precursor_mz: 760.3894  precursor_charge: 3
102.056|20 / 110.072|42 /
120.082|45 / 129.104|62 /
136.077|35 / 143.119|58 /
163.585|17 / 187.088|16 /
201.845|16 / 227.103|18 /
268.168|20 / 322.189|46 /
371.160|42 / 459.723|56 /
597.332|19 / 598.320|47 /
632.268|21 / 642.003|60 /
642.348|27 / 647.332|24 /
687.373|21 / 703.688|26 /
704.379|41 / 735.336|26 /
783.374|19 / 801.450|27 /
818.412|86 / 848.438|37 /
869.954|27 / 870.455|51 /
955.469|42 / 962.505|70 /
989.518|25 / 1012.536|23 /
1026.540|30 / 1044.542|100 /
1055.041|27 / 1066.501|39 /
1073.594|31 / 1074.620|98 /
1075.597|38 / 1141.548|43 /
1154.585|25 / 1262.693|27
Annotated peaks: 322.189 y2 +FR | 735.336 y6 | 848.438 y7 +L | 1044.542 y9 +PV | 869.954 y15²⁺ | 1055.041 y19²⁺ | 703.688 y19³⁺ | 268.168 b3 +GLP | 1026.540 y9-H2O | 143.119 a2 | 371.160 PGTD internal | 102.056 imm(E) | 110.072 imm(H) | 120.082 imm(F) | 870.455 y15²⁺ M+1
Best candidate: GLPGTDPAELHFPVLSPNDFR
Confidence in the match: 90%
PTMs: none; Chemical formula: C104H155N27O31; Precursor error: +3.6 ppm; Intensity explained: 36%; Bond coverage: 7 of 20; Observed mass: 2278.146 Da; Stretches of unproven order: G1-L2, G4-D6, P7-F12, P13-V14, S16-D19, F20-R21

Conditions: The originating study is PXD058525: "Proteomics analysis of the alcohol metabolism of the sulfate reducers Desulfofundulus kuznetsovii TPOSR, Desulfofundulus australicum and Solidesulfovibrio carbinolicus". Experimental condition: material: cells; genotype: wild type; treatment: electron donor: ethanol; dose: 20 mM; medium: sulfate basal medium with cobalt and vitamin B12; time: mid-exponential phase. The proteins had been digested by trypsin. The instrument was Orbitrap Exploris 480, and the fragmentation method was HCD.